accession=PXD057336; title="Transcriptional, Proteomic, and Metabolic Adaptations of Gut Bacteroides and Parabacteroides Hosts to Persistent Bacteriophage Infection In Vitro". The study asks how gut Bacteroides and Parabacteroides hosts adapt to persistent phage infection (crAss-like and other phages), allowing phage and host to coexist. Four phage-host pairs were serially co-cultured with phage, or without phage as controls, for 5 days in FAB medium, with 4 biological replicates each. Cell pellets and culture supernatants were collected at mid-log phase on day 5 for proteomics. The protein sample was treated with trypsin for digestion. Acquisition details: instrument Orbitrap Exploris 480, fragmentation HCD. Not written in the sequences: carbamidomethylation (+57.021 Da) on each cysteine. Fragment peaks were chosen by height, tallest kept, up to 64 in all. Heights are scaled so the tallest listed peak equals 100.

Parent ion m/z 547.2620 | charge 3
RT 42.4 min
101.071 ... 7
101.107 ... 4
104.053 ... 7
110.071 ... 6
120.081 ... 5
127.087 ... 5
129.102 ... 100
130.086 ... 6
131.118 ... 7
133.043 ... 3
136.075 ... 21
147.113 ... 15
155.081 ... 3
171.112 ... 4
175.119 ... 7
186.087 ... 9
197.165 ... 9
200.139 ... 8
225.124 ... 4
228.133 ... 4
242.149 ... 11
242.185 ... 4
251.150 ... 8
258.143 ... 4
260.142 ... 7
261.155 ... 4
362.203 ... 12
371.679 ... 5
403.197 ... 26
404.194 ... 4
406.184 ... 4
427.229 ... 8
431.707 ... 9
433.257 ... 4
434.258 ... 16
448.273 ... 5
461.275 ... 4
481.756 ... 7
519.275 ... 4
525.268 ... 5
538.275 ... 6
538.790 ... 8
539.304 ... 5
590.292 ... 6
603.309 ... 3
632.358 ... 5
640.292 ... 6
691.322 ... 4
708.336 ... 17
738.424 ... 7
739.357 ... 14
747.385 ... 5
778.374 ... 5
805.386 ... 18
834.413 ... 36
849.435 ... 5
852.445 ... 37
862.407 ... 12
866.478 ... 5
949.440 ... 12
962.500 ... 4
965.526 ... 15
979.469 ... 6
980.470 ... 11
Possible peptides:
- LQGQYTSGPCSVSQK - 0.99
Modified residues: only the fixed ones
Elemental formula: C68H110N20O25S
Theoretical neutral mass: 1638.7672 Da
Precursor error: -1.8 ppm
Matched intensity: 48%
Bonds covered: 10 of 14
Matched peaks: {"101.071": "Q immonium", "101.107": "K immonium", "129.102": "y1-H2O", "130.086": "y1-NH3", "133.043": "C(cam) immonium", "136.075": "Y immonium", "147.113": "y1", "225.124": "b2-NH3", "242.149": "b2", "258.143": "y2-NH3", "362.203": "y3", "403.197": "y7++", "427.229": "b4", "431.707": "y8++", "461.275": "y4", "590.292": "b5", "708.336": "y6", "778.374": "b7", "805.386": "y7", "862.407": "y8", "949.440": "y9"}
Probable co-eluting peptide: KIIVDTYGGK, 2+, precursor 547.32. Ions: b2 242.185, y3 261.155, y5 525.268, y6 640.292, y7 739.357, y8 852.445, y9 965.526